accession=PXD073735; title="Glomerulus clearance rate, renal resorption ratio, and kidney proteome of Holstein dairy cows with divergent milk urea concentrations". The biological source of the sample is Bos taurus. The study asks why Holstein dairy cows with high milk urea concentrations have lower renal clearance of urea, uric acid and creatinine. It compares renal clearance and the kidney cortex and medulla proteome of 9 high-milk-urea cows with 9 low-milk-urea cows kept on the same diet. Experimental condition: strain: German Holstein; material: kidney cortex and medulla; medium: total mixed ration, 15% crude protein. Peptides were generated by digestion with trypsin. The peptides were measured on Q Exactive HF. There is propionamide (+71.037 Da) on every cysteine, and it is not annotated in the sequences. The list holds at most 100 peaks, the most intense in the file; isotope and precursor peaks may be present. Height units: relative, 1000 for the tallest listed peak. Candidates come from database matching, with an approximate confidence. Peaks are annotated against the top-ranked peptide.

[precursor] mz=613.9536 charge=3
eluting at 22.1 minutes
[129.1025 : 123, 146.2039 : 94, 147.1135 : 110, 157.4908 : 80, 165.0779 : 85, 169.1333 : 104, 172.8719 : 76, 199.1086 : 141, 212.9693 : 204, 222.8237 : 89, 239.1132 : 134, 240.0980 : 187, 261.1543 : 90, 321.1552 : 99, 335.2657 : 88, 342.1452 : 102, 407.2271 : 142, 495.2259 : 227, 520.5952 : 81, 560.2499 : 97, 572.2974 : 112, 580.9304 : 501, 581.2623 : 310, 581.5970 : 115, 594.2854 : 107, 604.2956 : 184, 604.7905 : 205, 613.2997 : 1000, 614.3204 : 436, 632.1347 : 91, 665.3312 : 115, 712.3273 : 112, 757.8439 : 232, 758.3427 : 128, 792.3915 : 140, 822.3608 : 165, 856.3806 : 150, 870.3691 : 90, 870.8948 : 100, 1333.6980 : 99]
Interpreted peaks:
- 129.10: y1-H2O+
- 147.11: y1+
- 169.13: a2+
- 239.11: y4-H2O++
- 321.16: y2+
- 495.23: y4+
- 580.93: y16+++
- 581.26: y16+++ iso1
- 581.60: y16+++ iso2
- 594.29: y5+
- 665.33: y6+
- 757.84: y14++
- 758.34: y14++ iso1
- 822.36: y15++
- 870.89: y16++
Top hit: VPESTKAEM[Oxidation]DAAVSSCK [firm]
PTMs: oxidation on M9
Elemental formula: C74H126N20O30S2
Theoretical neutral mass: 1838.8390 Da
Backbone bonds with an ion: 8 of 16
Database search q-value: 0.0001
From protein: Methylmalonate-semialdehyde/malonate-semialdehyde dehydrogenase [acylating], mitochondrial (ALDH6A1, Q07536)
Location: 73-89
Measured neutral mass: 1838.839 Da
Residues whose order the peaks leave open: S4-A11